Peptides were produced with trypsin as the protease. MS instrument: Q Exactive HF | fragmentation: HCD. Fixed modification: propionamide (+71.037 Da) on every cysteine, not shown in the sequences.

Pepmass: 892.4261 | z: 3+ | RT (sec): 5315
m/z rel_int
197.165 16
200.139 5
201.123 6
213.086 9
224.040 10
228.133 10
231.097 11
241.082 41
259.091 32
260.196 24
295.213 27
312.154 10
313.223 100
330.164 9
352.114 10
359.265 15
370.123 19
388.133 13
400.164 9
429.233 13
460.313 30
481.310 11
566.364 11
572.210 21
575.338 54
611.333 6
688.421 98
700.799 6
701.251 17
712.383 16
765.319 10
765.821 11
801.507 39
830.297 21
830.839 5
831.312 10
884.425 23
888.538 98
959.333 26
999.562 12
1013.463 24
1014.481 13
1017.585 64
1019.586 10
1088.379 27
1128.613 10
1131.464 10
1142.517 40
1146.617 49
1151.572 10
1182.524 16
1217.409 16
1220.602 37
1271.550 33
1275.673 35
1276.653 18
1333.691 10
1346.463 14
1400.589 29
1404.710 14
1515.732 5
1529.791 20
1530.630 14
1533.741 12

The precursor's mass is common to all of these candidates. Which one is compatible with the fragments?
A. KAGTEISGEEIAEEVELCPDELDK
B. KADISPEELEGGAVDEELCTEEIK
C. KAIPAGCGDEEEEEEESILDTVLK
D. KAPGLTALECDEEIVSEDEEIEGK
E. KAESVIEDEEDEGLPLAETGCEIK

KAIPAGCGDEEEEEEESILDTVLK (C). Matched b and y ion counts: 1 for A, 2 for B, 23 for C, 1 for D and 2 for E.

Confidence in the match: 0.99
Peak labels: 200.139 [b2+], 201.123 [int(SI)], 231.097 [int(EE-CO)], 241.082 [int(EE-H2O)], 259.091 [int(EE)], 260.196 [y2+], 295.213 [b3-H2O+], 312.154 [int(ESI-H2O)], 313.223 [b3+], 330.164 [int(ESI)], 359.265 [y3+], 370.123 [int(EEE-H2O)], 388.133 [int(EEE)], 400.164 [int(PAGC)], 429.233 [int(SILD)], 460.313 [y4+], 481.310 [b5+], 572.210 [int(PAGCGD)], 575.338 [y5+], 688.421 [y6+], 700.799 [b13++], 712.383 [b7+], 765.319 [b14++], 765.821 [b14++ 13C], 801.507 [y7+], 884.425 [b9+], 888.538 [y8+], 999.562 [y9-H2O+], 1013.463 [b10+], 1017.585 [y9+], 1128.613 [y10-H2O+], 1142.517 [b11+], 1146.617 [y10+], 1271.550 [b12+], 1275.673 [y11+], 1400.589 [b13+], 1404.710 [y12+], 1515.732 [y13-H2O+], 1533.741 [y13+]